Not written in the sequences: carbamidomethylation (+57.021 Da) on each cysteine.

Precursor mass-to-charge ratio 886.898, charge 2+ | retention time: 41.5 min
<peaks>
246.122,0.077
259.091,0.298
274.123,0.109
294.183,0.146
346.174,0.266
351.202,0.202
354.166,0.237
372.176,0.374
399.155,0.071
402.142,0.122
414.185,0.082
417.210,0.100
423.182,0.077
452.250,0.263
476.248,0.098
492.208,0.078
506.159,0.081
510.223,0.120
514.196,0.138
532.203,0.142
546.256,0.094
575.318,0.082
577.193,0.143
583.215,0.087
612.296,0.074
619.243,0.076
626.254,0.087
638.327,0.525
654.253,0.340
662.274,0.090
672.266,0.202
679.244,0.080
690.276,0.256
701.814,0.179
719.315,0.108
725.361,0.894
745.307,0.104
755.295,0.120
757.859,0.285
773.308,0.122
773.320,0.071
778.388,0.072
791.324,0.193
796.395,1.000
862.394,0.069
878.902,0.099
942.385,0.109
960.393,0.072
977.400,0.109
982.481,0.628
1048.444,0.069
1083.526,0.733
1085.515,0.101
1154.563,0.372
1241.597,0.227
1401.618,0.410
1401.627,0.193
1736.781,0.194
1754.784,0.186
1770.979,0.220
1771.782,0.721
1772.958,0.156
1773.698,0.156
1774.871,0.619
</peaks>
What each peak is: 294.183 = y2 | 351.202 = y3 | 452.250 = y4 | 638.327 = y5 | 725.361 = y6 | 796.395 = y7 | 982.481 = y8 | 1083.526 = y9 | 1154.563 = y10 | 1241.597 = y11 | 1401.627 = y12 | 757.859 = y13^2 | 259.091 = b2 | 372.176 = b3 | 532.203 = b4 | 619.243 = b5 | 690.276 = b6 | 791.324 = b7 | 977.400 = b8 | 1048.444 = b9 | 778.388 = y7-18 | 612.296 = y11-18^2 | 354.166 = b3-18 | 514.196 = b4-18 | 672.266 = b6-18 | 773.308 = b7-18 | 274.123 = internal IC
Interpretation: EEICSATWASWTGFK 0.99
Chemical formula: C80H113N19O25S | Theoretical neutral mass: 1771.7876 Da | Cleavages seen: 12 of 14 | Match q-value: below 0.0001 | From protein: Imidazolonepropionase related amidohydrolase (CCNA_02050, A0A0H3C824) | Taxon: Caulobacter vibrioides | Residues whose order the peaks leave open: F14-K15

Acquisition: The sample was sourced from Caulobacter vibrioides NA1000. Sample conditions: strain: NA1000; material: whole cells. Protease: trypsin. What were the spectra measured on? timsTOF Pro.